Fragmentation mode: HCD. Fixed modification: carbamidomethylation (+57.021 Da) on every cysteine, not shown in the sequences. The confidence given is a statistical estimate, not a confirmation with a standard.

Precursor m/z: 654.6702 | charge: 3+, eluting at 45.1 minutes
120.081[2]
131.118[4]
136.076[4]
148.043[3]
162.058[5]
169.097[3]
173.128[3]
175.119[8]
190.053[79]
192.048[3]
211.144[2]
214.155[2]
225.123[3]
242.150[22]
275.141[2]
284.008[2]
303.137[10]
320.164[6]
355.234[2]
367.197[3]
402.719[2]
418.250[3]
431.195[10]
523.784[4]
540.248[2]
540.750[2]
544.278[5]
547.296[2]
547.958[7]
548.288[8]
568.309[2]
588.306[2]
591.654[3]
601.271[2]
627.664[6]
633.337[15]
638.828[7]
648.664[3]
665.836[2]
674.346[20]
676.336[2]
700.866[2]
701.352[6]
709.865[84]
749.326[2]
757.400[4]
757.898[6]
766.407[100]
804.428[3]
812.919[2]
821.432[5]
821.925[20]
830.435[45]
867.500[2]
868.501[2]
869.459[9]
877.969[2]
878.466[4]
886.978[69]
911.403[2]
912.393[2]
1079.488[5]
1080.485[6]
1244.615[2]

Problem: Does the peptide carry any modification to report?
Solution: Yes, specifically acetylation on the N-terminus and oxidation on M1.

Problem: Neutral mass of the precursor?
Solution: 1960.989 Da; that is (m/z − 1.00728) times 3.

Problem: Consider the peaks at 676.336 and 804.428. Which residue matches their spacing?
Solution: Observed 128.092, residue mass 128.095, matched to lysine (K).

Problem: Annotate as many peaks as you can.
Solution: 175.119 (y1 +R); 418.250 (y3 +SR); 547.296 (y4 +E); 676.336 (y5 +E); 804.428 (y6 +K); 402.719 (y6^2+); 523.784 (y8^2+ +LE); 588.306 (y9^2+ +E); 638.828 (y10^2+ +T); 674.346 (y11^2+ +A); 709.865 (y12^2+ +A); 766.407 (y13^2+ +I); 830.435 (y14^2+ +Q); 886.978 (y15^2+ +L); 591.654 (y15^3+); 190.053 (b1 +(+42.01)-M(+15.99)); 303.137 (b2 +L); 431.195 (b3 +Q); 544.278 (b4 +I); 665.836 (y11-NH3^2+); 700.866 (y12-H2O^2+); 701.352 (y12-NH3^2+); 757.400 (y13-H2O^2+); 757.898 (y13-NH3^2+); 821.432 (y14-H2O^2+); 821.925 (y14-NH3^2+); 877.969 (y15-H2O^2+); 878.466 (y15-NH3^2+); 367.197 (b3-CH4SO); 162.058 (a1); 275.141 (a2); 633.337 (parent-CH4SO^3+); 648.664 (parent-H2O^3+); 214.155 (internal LQ-CO); 242.150 (internal LQ); 355.234 (internal LQI)

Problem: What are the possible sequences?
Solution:
- (+42.01)-M(+15.99)LQIAATELEKEESRR (confidence 0.99)